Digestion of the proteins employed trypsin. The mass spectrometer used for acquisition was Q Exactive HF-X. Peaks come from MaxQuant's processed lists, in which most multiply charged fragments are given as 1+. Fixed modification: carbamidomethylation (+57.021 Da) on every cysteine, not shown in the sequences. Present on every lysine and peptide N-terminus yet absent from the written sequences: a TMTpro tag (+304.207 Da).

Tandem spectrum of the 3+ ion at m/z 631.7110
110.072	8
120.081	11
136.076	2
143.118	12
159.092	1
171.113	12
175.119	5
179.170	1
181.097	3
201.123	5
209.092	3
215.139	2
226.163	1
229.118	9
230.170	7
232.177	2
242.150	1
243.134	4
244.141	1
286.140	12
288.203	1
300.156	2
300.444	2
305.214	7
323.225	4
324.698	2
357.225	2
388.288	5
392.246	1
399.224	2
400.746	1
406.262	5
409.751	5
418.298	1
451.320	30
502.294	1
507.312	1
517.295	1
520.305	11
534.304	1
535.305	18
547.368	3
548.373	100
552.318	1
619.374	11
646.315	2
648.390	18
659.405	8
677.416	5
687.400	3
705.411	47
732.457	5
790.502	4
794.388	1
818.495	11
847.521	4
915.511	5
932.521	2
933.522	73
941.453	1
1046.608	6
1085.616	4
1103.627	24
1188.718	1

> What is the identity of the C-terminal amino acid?
K, that is, lysine.

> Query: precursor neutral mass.
First m/z − 1.00728, then × 3: 1892.111 Da.

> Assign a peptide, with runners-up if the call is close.
#1 TELGLDLGLEPK [99%]

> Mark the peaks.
{"143.118": "internal-LG-CO", "171.113": "internal-LG", "201.123": "internal-LD-CO", "215.139": "internal-EL-CO", "226.163": "y1²⁺", "229.118": "internal-LD", "243.134": "internal-EL", "286.140": "internal-GLD", "300.156": "internal-ELG", "305.214": "whole tag", "399.224": "internal-LGLD", "406.262": "b1", "451.320": "y1", "507.312": "a2", "517.295": "b2-H2O", "535.305": "b2", "548.373": "y2", "648.390": "b3", "659.405": "y3-H2O", "677.416": "y3", "687.400": "b4-H2O", "705.411": "b4", "790.502": "y4", "818.495": "b5", "847.521": "y5", "915.511": "b6-H2O", "933.522": "b6", "1046.608": "b7", "1085.616": "b8-H2O", "1103.627": "b8", "1188.718": "y8"}

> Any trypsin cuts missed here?
No missed cleavages.